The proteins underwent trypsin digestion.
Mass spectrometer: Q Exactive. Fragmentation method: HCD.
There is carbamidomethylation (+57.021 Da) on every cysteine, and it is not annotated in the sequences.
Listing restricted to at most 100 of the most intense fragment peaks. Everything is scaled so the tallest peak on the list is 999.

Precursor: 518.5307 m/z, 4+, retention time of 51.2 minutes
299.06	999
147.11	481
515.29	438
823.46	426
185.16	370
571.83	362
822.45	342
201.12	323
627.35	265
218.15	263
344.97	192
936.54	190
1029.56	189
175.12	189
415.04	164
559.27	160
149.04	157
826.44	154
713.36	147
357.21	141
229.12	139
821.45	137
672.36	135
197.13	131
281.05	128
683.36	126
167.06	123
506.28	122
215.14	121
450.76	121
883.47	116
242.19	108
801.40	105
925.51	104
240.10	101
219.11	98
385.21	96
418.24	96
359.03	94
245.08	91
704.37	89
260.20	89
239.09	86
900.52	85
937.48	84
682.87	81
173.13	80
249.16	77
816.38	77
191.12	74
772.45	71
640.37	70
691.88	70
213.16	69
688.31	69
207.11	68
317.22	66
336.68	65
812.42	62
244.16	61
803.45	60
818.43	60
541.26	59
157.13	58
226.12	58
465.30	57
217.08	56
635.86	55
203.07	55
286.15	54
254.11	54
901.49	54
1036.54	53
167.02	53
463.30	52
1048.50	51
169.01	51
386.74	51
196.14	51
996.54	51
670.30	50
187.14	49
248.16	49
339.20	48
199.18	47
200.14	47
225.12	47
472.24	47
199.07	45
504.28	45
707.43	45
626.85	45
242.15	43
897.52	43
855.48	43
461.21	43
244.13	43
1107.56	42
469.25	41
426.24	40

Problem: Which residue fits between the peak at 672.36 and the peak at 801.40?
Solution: The observed gap, 129.04, agrees with the residue mass of glutamate (E), 129.04.

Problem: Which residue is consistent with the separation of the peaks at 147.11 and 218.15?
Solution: The two peaks differ by 71.04; this matches alanine (A), residue mass 71.04.

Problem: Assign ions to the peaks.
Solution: 147.11 (y1), 200.14 (y2-H2O), 201.12 (y2-NH3), 218.15 (y2), 242.19 (b2), 317.22 (y3), 336.68 (b6++), 339.20 (b3-H2O), 357.21 (b3), 386.74 (y7++), 450.76 (y8++), 506.28 (y9-H2O++), 515.29 (y9++), 571.83 (y10++), 626.85 (y11-H2O++), 627.35 (y11-NH3++), 635.86 (y11++), 672.36 (b6), 801.40 (b7), 900.52 (y8), 1029.56 (y9)

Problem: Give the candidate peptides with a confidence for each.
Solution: IKDLSDEQIEQLRGEVAK
Certainty: near certain, 99%